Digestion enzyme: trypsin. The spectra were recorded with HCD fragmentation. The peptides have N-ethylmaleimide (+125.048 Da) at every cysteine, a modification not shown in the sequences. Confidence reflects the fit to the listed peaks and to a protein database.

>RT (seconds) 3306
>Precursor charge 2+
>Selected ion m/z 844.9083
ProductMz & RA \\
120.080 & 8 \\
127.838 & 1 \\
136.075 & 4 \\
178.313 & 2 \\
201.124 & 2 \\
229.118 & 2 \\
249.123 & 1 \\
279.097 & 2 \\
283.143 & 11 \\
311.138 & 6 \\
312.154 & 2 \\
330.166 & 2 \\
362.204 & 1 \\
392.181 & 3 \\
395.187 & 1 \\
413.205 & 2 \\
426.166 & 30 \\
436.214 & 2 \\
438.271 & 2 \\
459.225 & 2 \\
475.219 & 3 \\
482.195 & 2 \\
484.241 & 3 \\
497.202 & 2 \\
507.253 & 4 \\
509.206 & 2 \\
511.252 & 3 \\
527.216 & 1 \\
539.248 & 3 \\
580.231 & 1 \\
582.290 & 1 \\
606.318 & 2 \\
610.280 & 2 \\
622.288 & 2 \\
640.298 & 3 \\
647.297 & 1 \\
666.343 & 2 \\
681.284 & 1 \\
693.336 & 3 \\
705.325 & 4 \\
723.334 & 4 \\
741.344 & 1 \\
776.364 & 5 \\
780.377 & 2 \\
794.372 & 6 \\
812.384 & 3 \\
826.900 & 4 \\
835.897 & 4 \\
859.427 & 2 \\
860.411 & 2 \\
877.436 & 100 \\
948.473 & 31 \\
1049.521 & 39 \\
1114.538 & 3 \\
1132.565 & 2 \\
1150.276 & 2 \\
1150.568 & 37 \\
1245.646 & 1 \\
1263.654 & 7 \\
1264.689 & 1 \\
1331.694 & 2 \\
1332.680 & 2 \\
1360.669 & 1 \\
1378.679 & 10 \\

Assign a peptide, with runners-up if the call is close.
FYDLTTAPSSVASSSR
Match confidence: 99%

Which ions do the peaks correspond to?
436.214 y4; 507.253 y5; 606.318 y6; 780.377 y8; 877.436 y9; 948.473 y10; 1049.521 y11; 1150.568 y12; 1263.654 y13; 1378.679 y14; 311.138 b2; 426.166 b3; 539.248 b4; 640.298 b5; 741.344 b6; 812.384 b7; 859.427 y9-H2O; 860.411 y9-NH3; 1132.565 y12-H2O; 1245.646 y13-H2O; 1360.669 y14-H2O; 622.288 b5-H2O; 723.334 b6-H2O; 794.372 b7-H2O; 283.143 a2; 511.252 a4; 835.897 prec-H2O²⁺; 201.124 int. DL-CO; 229.118 int. DL; 279.097 int. YD; 312.154 int. DLT-H2O; 330.166 int. DLT; 392.181 int. YDL; 120.080 imm(F); 136.075 imm(Y)

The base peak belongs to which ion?
Peak at m/z 877.436, assigned y9: the last 9 residues (PSSVASSSR), charge 1+.

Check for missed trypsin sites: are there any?
Zero.